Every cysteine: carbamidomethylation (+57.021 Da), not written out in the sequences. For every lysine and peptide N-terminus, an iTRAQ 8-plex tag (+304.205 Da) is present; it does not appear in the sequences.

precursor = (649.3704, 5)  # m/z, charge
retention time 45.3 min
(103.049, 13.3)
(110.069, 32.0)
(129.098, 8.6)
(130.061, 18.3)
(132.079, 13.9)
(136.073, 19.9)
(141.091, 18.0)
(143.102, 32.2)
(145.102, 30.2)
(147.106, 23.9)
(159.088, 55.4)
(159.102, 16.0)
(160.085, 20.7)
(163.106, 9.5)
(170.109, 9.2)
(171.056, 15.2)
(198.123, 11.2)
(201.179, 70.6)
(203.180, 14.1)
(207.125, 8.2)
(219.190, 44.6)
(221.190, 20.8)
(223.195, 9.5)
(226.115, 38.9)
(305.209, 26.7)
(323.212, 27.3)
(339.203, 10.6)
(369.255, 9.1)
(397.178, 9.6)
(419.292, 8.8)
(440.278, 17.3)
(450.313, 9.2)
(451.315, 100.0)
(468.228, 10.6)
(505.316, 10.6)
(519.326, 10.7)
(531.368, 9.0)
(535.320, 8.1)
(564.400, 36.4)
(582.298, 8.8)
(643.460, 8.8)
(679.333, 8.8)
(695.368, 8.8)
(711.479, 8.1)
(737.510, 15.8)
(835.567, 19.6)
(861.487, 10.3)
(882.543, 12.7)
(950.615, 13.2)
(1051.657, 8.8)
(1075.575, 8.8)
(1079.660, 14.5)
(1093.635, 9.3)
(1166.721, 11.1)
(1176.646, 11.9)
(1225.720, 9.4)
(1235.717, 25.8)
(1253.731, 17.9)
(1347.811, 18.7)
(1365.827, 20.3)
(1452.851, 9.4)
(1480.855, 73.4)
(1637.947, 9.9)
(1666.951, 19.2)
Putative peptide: KVNESSLNWPQLENIGNFIK (99%)
Modified residues: only the fixed ones
Formula: C126[13C]21H236N37[15N]3O41
Calculated mass: 3241.8227 Da
Precursor mass error: -2.2 ppm
Intensity explained: 31%
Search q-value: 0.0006
Protein match: Calponin-3 (Cnn3, Q9DAW9)
Organism: Mus musculus
Fragment assignments: 339.203 -> internal PQL, 369.255 -> b1^2, 451.315 -> y1, 564.400 -> y2, 695.368 -> internal PQLENI, 711.479 -> y3, 737.510 -> b1, 882.543 -> y5, 950.615 -> b3, 1079.660 -> b4, 1166.721 -> b5, 1235.717 -> b6-H2O, 1253.731 -> b6, 1452.851 -> a8, 1480.855 -> b8, 1666.951 -> b9

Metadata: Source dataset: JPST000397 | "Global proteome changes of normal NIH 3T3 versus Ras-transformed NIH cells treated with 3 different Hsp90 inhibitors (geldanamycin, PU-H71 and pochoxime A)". Sample from Mus musculus. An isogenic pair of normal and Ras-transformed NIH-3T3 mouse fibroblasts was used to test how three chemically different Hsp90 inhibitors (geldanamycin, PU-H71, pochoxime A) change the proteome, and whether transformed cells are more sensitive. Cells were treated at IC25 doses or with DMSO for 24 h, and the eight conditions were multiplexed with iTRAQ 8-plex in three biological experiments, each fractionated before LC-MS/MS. Conditions of this sample: material: cultured fibroblast cells; time: 24 h treatment; medium: DMEM with 10% fetal bovine serum; mixed in run: normal NIH-3T3 and Ras-transformed NIH-3T3 cells treated with vehicle (DMSO), geldanamycin, PU-H71 or pochoxime A. Digestion: trypsin. MS instrument: TripleTOF 5600.